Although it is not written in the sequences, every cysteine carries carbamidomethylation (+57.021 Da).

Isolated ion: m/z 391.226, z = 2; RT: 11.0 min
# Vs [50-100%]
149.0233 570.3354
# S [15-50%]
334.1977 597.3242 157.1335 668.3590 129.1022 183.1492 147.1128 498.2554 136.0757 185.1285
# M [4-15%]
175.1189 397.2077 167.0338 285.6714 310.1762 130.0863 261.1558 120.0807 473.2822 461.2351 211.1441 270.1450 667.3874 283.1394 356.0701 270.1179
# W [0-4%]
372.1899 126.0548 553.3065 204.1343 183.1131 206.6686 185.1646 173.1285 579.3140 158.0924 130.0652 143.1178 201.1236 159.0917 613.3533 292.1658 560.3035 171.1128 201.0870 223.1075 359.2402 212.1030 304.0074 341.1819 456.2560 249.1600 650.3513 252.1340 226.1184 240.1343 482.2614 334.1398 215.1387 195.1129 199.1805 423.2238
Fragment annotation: 129.1022: y1-H2O | 130.0863: y1-NH3 | 136.0757: Y immonium | 147.1128: y1 | 157.1335: a2 | 185.1285: b2 | 292.1658: y2-H2O | 310.1762: y2 | 397.2077: y3 | 498.2554: y4 | 579.3140: y5-H2O | 597.3242: y5 | 650.3513: y6-H2O | 668.3590: y6
Leading candidate: LAVTSYK
Posterior probability: 99%
Lower-ranked matches: -
Mods: none | Share of listed intensity explained: 33% | Bond coverage: 6 of 6 | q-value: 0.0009 | Order taken from the database: none

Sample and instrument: Species: Homo sapiens. Single oocytes lysed in RapiGest, reduced with DTT, alkylated with iodoacetamide, digested with trypsin, desalted on StageTips; label-free LC-MS/MS on a Q Exactive HF. Recorded for this sample: material: oocyte (single cell); time: germinal vesicle stage; treatment: none (immature). The protease used was trypsin. The fragmentation method was HCD, and the measurements were made on Q Exactive HF.